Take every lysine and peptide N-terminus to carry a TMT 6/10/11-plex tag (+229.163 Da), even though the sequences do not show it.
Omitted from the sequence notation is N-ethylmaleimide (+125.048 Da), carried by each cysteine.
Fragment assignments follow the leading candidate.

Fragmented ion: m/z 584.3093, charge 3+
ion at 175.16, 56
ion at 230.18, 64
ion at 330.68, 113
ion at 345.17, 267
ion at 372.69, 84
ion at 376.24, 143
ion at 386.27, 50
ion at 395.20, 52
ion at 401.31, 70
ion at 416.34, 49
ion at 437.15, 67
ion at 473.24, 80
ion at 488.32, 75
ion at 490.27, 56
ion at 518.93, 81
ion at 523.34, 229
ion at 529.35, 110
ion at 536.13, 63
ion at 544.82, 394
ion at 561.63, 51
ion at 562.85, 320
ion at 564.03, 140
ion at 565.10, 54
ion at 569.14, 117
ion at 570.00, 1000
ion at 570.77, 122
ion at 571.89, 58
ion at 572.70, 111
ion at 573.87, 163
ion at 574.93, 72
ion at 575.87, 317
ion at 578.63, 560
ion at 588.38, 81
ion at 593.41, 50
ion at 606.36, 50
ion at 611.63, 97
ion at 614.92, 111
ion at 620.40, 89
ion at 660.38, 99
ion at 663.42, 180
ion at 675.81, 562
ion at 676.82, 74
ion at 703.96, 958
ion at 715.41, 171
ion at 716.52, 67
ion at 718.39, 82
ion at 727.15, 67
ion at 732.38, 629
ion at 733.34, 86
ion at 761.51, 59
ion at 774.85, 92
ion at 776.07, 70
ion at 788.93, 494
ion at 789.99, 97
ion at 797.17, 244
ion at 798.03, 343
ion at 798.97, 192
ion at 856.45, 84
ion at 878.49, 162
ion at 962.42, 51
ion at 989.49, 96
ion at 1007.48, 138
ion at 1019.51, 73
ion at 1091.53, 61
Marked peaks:
| m/z | ion |
|---|---|
| 175.16 | y1 |
| 401.31 | y3 |
| 529.35 | y4 |
| 715.41 | y5 |
| 878.49 | y6 |
| 1007.48 | y7 |
| 703.96 | y11++ |
| 345.17 | b1 |
| 416.34 | b2 |
| 473.24 | b3 |
| 588.38 | b4 |
| 372.69 | b5++ |
| 437.15 | b6++ |
| 518.93 | b7++ |
| 611.63 | b8++ |
| 675.81 | b9++ |
| 732.38 | b10++ |
| 788.93 | b11++ |
| 1019.51 | b7-NH3 |
| 578.63 | p-H2O+++ |
| 716.52 | y5 iso1 |
What it could be:
#1 DAGDREYWQLLR (firm)
Mods: only the fixed ones; Monoisotopic mass: 1749.9001 Da; Mass error: +3.4 ppm; Intensity explained: 45%; Cleavages seen: 11 of 11; Organism: Mus musculus; Order not shown by the fragments: none

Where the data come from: Organism: Mus musculus. The proteins were cleaved with trypsin. The measurements used LTQ Orbitrap Velos as the mass spectrometer and CID for fragmentation. MS2 resolution: low (0.5 m/z tolerance).